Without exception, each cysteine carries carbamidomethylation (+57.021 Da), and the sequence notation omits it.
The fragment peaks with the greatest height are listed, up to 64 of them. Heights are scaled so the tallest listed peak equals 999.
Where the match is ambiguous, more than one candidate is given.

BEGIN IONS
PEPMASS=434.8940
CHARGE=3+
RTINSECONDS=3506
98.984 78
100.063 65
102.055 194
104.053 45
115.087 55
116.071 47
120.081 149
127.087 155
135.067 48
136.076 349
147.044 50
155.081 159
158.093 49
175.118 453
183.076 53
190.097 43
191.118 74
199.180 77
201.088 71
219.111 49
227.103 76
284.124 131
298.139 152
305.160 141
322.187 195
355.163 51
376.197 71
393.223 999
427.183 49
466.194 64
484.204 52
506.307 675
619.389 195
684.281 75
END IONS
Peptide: GPEAEEALIAFR
Conf.: 0.99
Next best: none
Mods: none; Formula: C58H91N15O19; Monoisotopic mass: 1301.6616 Da; Mass error: -1.1 ppm; Intensity explained: 83%; Backbone bonds with an ion: 9 of 11; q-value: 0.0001; Source protein: PEP-dependent dihydroxyacetone kinase, phosphoryl donor subunit DhaM (dhaM, P37349); Residues: 221-232; Neutral mass: 1301.660 Da
Interpreted peaks: 393.223 [y3]; 506.307 [y4]; 175.118 [y1]; 619.389 [y5]; 322.187 [y2]; 102.055 [imm(E)]; 155.081 [b2]; 127.087 [a2]; 298.139 [int. PEA]; 120.081 [imm(F)]; 305.160 [y2-NH3]; 284.124 [b3]; 227.103 [int. PE]; 684.281 [b7]; 191.118 [int. AF-CO]; 376.197 [y3-NH3]; 201.088 [int. EA]; 466.194 [b5-H2O]; 183.076 [int. EA-H2O]; 484.204 [b5]; 355.163 [b4]; 219.111 [int. AF]; 427.183 [int. PEAE]; 158.093 [y1-NH3]

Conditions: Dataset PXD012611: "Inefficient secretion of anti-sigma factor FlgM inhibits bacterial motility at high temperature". The sample was taken from Escherichia coli. The digest was prepared with trypsin. Run on Q Exactive.